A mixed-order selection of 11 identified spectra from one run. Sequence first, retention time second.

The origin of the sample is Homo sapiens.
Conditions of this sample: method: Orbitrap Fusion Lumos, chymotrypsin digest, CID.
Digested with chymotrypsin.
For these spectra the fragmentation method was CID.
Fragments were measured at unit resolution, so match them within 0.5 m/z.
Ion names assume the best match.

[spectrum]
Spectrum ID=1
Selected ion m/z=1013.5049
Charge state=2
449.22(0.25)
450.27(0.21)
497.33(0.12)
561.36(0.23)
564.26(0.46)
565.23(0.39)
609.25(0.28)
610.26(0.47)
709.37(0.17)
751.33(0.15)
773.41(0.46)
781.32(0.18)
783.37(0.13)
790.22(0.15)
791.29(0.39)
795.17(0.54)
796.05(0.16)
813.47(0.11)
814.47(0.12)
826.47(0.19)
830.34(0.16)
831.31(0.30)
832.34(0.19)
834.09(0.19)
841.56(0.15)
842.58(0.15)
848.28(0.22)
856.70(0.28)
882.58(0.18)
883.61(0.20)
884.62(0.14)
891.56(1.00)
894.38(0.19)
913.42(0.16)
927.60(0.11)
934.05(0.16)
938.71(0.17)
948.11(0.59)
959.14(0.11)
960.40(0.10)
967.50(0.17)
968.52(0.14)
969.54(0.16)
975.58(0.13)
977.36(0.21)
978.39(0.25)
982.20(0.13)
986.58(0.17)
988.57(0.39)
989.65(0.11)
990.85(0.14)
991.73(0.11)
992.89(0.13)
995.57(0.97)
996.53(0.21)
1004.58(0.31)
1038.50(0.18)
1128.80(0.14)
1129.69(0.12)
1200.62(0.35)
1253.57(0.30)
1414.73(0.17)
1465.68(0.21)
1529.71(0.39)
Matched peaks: 497.33 is y4 | 826.47 is y7 +TID | 1038.50 is y9 +PD | 1253.57 is y11 +SQ | 1465.68 is y13 +PD | 561.36 is b5 | 773.41 is b7 +PD | 988.57 is b9 +SQ | 1200.62 is b11 +PD | 1414.73 is b13 +TI | 1529.71 is b14 +D | 834.09 is b15++ +H | 891.56 is b16++ +D | 948.11 is b17++ +L | 1004.58 is precursor-H2O++ | 989.65 is b9 isotope
Best candidate: RAVPHPDSQPDTIDHDLL
Estimated probability: 99%
Recorded at 48.3 min

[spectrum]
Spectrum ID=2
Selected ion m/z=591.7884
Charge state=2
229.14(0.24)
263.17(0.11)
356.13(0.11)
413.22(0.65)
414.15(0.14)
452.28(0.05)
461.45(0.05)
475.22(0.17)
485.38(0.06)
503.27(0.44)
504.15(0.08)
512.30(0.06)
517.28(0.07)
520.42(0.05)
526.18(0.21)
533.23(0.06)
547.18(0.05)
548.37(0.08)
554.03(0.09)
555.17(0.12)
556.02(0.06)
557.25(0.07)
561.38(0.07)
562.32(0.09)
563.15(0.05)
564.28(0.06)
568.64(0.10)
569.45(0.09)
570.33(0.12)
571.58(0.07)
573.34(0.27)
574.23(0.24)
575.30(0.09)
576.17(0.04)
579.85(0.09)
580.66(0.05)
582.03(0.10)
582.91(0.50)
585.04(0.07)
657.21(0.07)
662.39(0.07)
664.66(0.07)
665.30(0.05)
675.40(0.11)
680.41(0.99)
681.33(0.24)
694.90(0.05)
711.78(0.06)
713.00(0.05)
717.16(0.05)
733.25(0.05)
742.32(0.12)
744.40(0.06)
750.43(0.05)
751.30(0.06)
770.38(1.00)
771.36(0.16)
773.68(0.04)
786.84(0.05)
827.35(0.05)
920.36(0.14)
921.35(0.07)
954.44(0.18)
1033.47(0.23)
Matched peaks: 229.14 is y2 +PL | 413.22 is y4 +PS | 526.18 is y5 +I | 680.41 is y7 +PG | 356.13 is b3 +(-17.03)-QDE | 503.27 is b4 +F | 657.21 is b6 +PG | 770.38 is b7 +I | 954.44 is b9 +PS | 662.39 is y7-H2O | 1033.47 is b10-H2O | 475.22 is a4 | 742.32 is a7 | 582.91 is precursor-H2O++ | 414.15 is y4 isotope | 504.15 is b4 isotope | 681.33 is y7 isotope | 771.36 is b7 isotope
Best candidate: (-17.03)-QDEFPGIPSPL
Estimated probability: 99%
Recorded at 159.2 min

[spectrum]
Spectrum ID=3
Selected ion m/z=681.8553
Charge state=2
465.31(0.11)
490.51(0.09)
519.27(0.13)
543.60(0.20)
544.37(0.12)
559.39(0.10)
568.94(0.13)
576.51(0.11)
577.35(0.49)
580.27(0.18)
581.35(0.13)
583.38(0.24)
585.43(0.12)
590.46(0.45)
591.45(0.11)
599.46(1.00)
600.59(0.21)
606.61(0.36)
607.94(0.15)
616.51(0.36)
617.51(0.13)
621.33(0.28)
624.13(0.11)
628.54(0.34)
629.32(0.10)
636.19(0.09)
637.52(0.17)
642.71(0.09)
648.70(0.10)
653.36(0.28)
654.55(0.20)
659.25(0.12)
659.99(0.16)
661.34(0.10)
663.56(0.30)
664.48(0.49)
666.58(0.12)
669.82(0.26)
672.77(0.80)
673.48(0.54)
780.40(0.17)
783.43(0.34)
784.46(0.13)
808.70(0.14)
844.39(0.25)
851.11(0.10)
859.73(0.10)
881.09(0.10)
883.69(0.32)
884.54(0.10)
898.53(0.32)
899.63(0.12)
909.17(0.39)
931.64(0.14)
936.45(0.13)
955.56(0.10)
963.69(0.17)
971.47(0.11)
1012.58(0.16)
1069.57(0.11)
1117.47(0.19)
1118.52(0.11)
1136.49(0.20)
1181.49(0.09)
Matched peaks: 465.31 is y5 | 580.27 is y6 +D | 780.40 is y8 +AE | 936.45 is y9 +R | 1136.49 is y11 +TV | 568.94 is y11++ | 583.38 is b5 | 783.43 is b7 +AE | 898.53 is b8 +D | 955.56 is b9 +G | 1012.58 is b10 +G | 1069.57 is b11 +G | 599.46 is b12++ +Q | 672.77 is precursor-H2O++ | 784.46 is b7 isotope | 899.63 is b8 isotope
Best candidate: ILTVRAEDGGGQF
Estimated probability: 99%
Recorded at 52.6 min

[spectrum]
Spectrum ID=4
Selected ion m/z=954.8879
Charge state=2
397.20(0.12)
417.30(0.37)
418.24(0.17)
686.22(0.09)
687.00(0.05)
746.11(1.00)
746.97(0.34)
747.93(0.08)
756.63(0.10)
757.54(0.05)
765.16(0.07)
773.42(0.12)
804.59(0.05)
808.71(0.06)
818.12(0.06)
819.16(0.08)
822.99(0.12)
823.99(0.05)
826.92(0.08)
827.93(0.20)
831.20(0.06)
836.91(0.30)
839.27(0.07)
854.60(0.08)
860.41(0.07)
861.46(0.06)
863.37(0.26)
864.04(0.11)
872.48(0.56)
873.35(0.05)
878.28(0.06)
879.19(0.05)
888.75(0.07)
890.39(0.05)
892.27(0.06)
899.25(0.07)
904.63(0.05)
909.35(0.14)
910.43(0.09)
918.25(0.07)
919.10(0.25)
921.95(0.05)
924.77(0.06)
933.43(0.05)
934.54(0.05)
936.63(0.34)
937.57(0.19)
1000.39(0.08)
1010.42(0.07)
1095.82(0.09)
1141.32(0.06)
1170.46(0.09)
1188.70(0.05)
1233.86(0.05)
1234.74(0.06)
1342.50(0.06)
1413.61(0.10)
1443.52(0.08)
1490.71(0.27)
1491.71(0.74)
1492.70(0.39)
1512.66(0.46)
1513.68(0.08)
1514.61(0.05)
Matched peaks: 397.20 is y3 +C(+57.02)AF | 899.25 is y8 | 1000.39 is y9 +T | 1443.52 is y13 | 909.35 is b9 | 1010.42 is b10 +T | 1170.46 is b11 +C(+57.02) | 1342.50 is b13 +GD | 1413.61 is b14 +A | 1512.66 is b15 +V | 836.91 is b16++ +C(+57.02) | 872.48 is b17++ +A | 910.43 is b9 isotope | 1513.68 is b15 isotope
Best candidate: HVASAGPC(+57.02)ETC(+57.02)GDAVC(+57.02)AF
Estimated probability: 99%
Recorded at 51.4 min

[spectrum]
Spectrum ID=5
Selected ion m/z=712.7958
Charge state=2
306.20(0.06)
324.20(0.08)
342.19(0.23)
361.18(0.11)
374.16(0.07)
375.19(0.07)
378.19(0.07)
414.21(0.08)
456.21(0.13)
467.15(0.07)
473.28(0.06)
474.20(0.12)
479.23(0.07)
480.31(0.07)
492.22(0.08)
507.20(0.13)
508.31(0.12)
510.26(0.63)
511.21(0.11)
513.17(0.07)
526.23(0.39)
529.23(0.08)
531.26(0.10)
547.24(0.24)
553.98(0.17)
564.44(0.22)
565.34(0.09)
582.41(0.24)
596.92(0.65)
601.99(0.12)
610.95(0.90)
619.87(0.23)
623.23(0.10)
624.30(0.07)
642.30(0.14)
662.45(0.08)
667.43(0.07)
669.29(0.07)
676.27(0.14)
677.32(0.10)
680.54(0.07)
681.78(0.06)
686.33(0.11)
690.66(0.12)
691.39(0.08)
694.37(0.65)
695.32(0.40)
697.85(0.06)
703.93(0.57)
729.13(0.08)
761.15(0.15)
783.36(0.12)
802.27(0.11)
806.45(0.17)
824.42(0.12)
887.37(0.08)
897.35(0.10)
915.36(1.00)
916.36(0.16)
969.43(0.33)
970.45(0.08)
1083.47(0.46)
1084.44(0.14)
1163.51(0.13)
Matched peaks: 342.19 is y2 +HW | 510.26 is y4 +PA | 623.23 is y5 +I | 783.36 is y6 +C(+57.02) | 969.43 is y8 +GE | 553.98 is y9++ +H | 1163.51 is y10 +G | 582.41 is y10++ | 662.45 is y11++ +C(+57.02) | 456.21 is b4 | 513.17 is b5 +G | 642.30 is b6 +E | 802.27 is b7 +C(+57.02) | 915.36 is b8 +I | 1083.47 is b10 +PA | 610.95 is b11++ +H | 324.20 is y2-H2O | 492.22 is y4-H2O | 897.35 is b8-H2O | 887.37 is a8 | 703.93 is precursor-H2O++ | 511.21 is y4 isotope | 916.36 is b8 isotope | 970.45 is y8 isotope | 1084.44 is b10 isotope
Best candidate: TC(+57.02)GHGEC(+57.02)IPAHW
Estimated probability: 99%
Recorded at 30.6 min

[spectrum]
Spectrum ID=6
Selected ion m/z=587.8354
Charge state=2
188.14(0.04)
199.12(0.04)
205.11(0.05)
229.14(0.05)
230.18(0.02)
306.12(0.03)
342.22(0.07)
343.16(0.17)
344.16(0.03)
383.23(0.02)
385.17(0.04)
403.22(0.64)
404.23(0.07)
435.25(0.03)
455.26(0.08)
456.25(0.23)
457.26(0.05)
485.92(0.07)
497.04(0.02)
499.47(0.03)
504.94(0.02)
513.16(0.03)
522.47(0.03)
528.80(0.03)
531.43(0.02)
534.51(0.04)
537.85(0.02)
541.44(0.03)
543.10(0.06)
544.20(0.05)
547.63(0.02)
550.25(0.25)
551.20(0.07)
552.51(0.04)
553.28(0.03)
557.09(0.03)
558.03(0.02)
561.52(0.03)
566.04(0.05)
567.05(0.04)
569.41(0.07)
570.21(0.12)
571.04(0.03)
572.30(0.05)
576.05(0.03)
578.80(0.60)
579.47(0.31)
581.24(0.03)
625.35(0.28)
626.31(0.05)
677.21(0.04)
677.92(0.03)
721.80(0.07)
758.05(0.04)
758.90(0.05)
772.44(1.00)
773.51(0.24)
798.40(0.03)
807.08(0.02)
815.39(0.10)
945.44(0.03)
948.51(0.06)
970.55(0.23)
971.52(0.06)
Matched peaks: 205.11 is y1 +W | 306.12 is y2 +T | 403.22 is y3 +P | 550.25 is y4 +F | 948.51 is y7 +REL | 383.23 is b3 +LIR | 625.35 is b5 +EL | 772.44 is b6 +F | 970.55 is b8 +PT | 385.17 is y3-H2O | 199.12 is a2 | 578.80 is precursor-H2O++ | 404.23 is y3 isotope | 551.20 is y4 isotope | 626.31 is b5 isotope | 773.51 is b6 isotope | 971.52 is b8 isotope
Best candidate: LIRELFPTW
Estimated probability: 99%
Recorded at 116.2 min

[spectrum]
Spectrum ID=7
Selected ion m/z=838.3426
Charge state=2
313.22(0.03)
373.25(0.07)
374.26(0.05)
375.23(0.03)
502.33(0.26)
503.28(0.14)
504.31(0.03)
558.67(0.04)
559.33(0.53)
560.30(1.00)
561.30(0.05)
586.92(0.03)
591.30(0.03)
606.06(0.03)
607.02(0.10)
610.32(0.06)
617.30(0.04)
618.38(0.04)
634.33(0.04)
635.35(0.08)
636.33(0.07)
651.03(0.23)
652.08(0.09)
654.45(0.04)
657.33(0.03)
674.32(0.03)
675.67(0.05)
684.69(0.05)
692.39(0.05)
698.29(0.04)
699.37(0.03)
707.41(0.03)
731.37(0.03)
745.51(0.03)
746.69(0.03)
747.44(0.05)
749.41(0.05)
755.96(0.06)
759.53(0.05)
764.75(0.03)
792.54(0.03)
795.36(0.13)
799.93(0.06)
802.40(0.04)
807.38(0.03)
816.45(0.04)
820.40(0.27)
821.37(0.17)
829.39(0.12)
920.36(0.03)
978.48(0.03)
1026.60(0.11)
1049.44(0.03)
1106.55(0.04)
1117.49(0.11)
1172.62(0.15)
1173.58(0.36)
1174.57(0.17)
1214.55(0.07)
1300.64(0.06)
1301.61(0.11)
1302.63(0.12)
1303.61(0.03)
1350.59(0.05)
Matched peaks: 698.29 is y5 | 1117.49 is y8 +C(+57.02)KM | 1214.55 is y9 +P | 1301.61 is y10 +S | 759.53 is y12++ +TD | 375.23 is b4 | 559.33 is b6 +SP | 978.48 is b9 +C(+57.02)KM | 1106.55 is b10 +K | 1350.59 is b12 +ED
Best candidate: TGTDSPC(+57.02)KMKEDC(+57.02)F
Estimated probability: 99%
Recorded at 26.0 min

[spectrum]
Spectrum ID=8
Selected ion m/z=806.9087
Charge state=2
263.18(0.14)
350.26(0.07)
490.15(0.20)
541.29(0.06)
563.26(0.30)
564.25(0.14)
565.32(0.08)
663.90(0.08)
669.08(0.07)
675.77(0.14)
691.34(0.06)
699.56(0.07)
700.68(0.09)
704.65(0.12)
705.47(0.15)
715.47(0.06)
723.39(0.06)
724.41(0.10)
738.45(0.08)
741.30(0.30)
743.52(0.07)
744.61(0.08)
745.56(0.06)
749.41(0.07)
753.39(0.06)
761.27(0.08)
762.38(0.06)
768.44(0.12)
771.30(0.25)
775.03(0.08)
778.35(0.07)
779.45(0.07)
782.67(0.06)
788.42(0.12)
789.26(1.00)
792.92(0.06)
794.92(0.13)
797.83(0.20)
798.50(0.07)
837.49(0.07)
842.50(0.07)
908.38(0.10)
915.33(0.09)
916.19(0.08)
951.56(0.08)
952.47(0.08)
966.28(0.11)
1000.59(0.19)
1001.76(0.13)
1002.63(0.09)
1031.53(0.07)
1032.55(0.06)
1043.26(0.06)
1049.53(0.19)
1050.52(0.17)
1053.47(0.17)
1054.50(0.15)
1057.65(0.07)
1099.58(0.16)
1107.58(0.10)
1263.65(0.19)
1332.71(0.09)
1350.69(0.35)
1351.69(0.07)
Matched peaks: 263.18 is y2 +PF | 350.26 is y3 +S | 705.47 is y7 | 842.50 is y8 +H | 1000.59 is y10 +GT | 1099.58 is y11 +V | 663.90 is y13++ +NI | 778.35 is y15++ +ND | 771.30 is b8 | 908.38 is b9 +H | 1263.65 is b13 | 1350.69 is b14 +S | 724.41 is b15++ +P | 541.29 is y11-H2O++ | 753.39 is b8-H2O | 1332.71 is b14-H2O | 797.83 is precursor-H2O++ | 1001.76 is y10 isotope | 1351.69 is b14 isotope
Best candidate: GNDNIVGTHGKVASPF
Estimated probability: 99%
Recorded at 46.2 min

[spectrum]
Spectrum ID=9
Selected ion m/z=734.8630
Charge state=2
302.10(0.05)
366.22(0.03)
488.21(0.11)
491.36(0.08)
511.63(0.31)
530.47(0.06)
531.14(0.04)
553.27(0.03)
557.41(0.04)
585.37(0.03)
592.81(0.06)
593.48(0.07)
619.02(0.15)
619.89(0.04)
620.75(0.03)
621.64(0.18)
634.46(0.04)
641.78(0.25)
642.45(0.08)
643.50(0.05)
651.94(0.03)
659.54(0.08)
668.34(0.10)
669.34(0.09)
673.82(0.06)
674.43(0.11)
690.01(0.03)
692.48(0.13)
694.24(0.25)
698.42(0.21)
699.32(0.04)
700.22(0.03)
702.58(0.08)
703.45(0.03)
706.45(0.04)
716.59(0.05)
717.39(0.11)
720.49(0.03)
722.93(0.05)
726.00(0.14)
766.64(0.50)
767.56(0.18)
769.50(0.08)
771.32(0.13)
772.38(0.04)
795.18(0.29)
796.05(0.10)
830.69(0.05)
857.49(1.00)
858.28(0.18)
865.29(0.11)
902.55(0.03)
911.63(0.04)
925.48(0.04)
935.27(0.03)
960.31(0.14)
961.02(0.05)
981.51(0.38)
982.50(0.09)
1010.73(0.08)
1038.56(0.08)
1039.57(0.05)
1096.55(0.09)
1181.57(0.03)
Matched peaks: 698.42 is y6 | 769.50 is y7 +A | 981.51 is y9 +PD | 491.36 is y9++ | 1096.55 is y10 +D | 641.78 is y11++ +W | 488.21 is b4 | 585.37 is b5 +P | 771.32 is b7 +DA | 1181.57 is b11 | 557.41 is a5 | 726.00 is precursor-H2O++ | 699.32 is y6 isotope | 772.38 is b7 isotope | 982.50 is y9 isotope
Best candidate: SVWDPDAPQNARL
Estimated probability: 99%
Recorded at 65.8 min

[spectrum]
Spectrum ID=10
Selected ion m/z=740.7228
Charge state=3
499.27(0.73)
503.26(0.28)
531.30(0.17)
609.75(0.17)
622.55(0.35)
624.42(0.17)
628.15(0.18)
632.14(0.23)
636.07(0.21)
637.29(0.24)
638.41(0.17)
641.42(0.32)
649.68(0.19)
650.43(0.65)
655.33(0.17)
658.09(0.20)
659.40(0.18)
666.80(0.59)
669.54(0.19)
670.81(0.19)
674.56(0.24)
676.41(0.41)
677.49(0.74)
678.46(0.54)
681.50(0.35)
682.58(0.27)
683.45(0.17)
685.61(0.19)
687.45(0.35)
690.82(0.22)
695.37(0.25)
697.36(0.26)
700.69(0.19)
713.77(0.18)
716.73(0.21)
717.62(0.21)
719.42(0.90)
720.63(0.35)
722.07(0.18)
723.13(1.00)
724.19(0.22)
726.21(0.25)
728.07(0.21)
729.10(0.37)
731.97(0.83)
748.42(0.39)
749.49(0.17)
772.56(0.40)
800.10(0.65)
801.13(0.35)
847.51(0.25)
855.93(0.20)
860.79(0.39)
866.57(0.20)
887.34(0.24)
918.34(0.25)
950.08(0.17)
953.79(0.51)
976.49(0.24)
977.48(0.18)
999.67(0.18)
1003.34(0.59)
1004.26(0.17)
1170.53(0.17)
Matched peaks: 677.49 is y7 | 748.42 is y8 +A | 847.51 is y9 +V | 976.49 is y10 +E | 609.75 is y12++ +IK | 860.79 is y16++ | 918.34 is y17++ +D | 953.79 is y18++ +A | 866.57 is b8 | 687.45 is b12++ | 772.56 is b14++ +VA | 950.08 is b18++ | 999.67 is b19++ +V | 666.80 is b19+++ | 531.30 is y5-H2O | 659.40 is y7-H2O | 728.07 is b13-H2O++ | 1003.34 is y19++ or b9 | 749.49 is y8 isotope | 977.48 is y10 isotope
Best candidate: SQVADHLDHIKEVAGARAVGF
Estimated probability: 99%
Recorded at 67.5 min

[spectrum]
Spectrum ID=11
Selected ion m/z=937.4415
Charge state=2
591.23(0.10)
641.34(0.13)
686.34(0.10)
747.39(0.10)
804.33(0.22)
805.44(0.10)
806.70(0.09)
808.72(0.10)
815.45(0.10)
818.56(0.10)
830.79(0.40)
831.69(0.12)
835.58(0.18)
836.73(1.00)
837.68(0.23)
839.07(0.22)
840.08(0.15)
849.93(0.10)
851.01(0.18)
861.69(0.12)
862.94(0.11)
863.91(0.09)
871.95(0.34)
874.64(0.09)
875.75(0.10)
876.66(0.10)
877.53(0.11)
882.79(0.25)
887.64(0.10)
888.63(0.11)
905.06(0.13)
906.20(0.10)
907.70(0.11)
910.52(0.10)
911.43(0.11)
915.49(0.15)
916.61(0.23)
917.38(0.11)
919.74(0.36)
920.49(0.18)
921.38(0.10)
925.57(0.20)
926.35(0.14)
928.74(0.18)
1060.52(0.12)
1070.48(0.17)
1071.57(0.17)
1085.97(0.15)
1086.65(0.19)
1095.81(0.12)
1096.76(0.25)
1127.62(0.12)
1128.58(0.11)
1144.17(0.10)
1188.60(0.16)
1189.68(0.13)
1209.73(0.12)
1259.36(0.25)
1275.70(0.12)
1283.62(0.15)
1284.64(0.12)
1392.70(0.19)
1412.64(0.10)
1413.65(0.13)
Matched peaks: 591.23 is y5 | 747.39 is y7 +GV | 804.33 is y8 +G | 1060.52 is y11 +QGA | 1188.60 is y12 +K | 686.34 is b6 | 1070.48 is b10 | 1127.62 is b11 +G | 1283.62 is b13 +GV | 1412.64 is b14 +E | 925.57 is b8-NH3 | 928.74 is precursor-H2O++ | 805.44 is y8 isotope | 1189.68 is y12 isotope | 1284.64 is b13 isotope
Best candidate: (-17.03)-QFGELQKQGAGGVEGAEW
Estimated probability: 99%
Recorded at 113.6 min